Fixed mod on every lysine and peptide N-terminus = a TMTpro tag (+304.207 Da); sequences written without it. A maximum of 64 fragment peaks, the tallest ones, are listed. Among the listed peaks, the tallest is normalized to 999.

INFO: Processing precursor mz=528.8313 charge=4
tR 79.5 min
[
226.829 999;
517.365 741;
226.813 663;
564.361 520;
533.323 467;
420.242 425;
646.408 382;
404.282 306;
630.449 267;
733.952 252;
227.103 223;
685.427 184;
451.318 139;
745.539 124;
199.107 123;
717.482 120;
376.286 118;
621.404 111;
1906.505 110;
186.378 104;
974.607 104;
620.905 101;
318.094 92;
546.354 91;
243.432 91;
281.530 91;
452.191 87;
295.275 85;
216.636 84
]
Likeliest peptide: DLLPELPVQPVRK - 99%
Modifications: only the fixed ones
Monoisotopic mass: 2111.2964 Da
Error: -0.1 ppm
Intensity explained: 36%
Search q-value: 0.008
Peaks accounted for: b1+ (420.242), y1+ (451.318), b2+ (533.323), y7++ (564.361), y8++ (620.905), y8++ M+1 (621.404), b3+ (646.408), y9++ (685.427), y10++ (733.952)

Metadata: Protease used: trypsin. The instrument in this experiment was Orbitrap Fusion Lumos.